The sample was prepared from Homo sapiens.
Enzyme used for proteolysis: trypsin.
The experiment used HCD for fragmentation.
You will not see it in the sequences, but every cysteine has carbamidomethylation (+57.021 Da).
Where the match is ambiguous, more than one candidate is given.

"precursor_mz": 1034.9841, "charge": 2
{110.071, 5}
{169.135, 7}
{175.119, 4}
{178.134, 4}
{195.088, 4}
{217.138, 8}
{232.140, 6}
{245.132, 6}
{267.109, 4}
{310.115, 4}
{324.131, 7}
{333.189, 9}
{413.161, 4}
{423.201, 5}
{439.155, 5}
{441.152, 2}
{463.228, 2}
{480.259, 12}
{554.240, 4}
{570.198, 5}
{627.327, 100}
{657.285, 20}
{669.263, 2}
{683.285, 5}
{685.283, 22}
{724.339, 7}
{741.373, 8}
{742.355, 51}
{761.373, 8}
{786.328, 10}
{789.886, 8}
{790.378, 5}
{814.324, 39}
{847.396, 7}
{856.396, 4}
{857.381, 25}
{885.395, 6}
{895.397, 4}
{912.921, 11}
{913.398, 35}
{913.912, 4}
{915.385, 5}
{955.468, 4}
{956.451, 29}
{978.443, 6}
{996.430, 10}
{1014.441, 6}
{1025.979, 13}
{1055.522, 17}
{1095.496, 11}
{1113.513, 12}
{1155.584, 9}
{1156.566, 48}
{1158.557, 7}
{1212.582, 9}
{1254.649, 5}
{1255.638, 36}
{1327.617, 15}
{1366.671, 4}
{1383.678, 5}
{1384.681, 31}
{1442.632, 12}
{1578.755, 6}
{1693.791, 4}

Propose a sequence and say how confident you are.
LMMDGHEVTVVDN[Deamidated]FFTGR
Estimated probability: 99%

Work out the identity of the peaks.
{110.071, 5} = imm(H)
{169.135, 7} = ?
{175.119, 4} = y1
{178.134, 4} = ?
{195.088, 4} = int. GH
{217.138, 8} = a2
{232.140, 6} = y2
{245.132, 6} = b2
{267.109, 4} = int. HE
{310.115, 4} = int. DGH
{324.131, 7} = int. GHE
{333.189, 9} = y3
{413.161, 4} = ?
{423.201, 5} = int. GHEV
{439.155, 5} = int. DGHE
{441.152, 2} = ?
{463.228, 2} = y4-NH3
{480.259, 12} = y4
{554.240, 4} = ?
{570.198, 5} = ?
{627.327, 100} = y5
{657.285, 20} = a6
{669.263, 2} = ?
{683.285, 5} = ?
{685.283, 22} = b6
{724.339, 7} = y6-H2O
{741.373, 8} = ?
{742.355, 51} = y6
{761.373, 8} = y13²⁺
{786.328, 10} = a7
{789.886, 8} = y14²⁺
{790.378, 5} = ?
{814.324, 39} = b7
{847.396, 7} = y15²⁺
{856.396, 4} = ?
{857.381, 25} = y7
{885.395, 6} = a8
{895.397, 4} = ?
{912.921, 11} = y16²⁺
{913.398, 35} = b8
{913.912, 4} = ?
{915.385, 5} = ?
{955.468, 4} = ?
{956.451, 29} = y8
{978.443, 6} = y17²⁺
{996.430, 10} = b9-H2O
{1014.441, 6} = b9
{1025.979, 13} = p-H2O²⁺
{1055.522, 17} = y9
{1095.496, 11} = b10-H2O
{1113.513, 12} = b10
{1155.584, 9} = ?
{1156.566, 48} = y10
{1158.557, 7} = ?
{1212.582, 9} = b11
{1254.649, 5} = ?
{1255.638, 36} = y11
{1327.617, 15} = b12
{1366.671, 4} = y12-H2O
{1383.678, 5} = ?
{1384.681, 31} = y12
{1442.632, 12} = b13
{1578.755, 6} = y14
{1693.791, 4} = y15